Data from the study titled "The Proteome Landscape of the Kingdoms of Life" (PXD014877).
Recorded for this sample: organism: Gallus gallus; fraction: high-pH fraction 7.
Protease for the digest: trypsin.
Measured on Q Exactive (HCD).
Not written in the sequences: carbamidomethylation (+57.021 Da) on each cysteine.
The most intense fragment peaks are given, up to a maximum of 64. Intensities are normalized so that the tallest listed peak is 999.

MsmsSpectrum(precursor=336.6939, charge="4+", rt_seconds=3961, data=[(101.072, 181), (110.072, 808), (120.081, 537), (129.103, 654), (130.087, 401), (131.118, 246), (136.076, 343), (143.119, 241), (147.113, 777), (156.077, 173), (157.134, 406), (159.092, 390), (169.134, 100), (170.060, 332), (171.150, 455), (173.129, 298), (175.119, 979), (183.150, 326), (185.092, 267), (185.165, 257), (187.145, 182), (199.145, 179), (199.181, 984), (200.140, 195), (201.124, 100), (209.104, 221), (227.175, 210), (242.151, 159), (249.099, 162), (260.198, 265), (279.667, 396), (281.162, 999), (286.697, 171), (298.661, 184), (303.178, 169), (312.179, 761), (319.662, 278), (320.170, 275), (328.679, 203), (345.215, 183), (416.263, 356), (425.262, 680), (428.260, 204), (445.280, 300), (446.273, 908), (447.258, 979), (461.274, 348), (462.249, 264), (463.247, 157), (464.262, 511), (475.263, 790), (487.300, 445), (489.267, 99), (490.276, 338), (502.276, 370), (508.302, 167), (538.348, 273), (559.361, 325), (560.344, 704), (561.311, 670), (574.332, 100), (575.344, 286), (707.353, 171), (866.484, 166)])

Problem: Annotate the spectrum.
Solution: y1+ 175.12 | y2+ 312.18 | y3+ 425.26 | y4+ 538.35 | y7+ 866.48 | y8++ 502.28 | a2+ 185.17 | imm(Q) 101.07 | imm(H) 110.07

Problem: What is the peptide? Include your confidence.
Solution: VLQHAEQLLHR (confident)

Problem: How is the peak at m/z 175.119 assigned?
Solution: At m/z 175.119: y1+, corresponding to the last residue (R), charge 1+.

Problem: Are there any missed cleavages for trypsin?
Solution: The peptide contains none.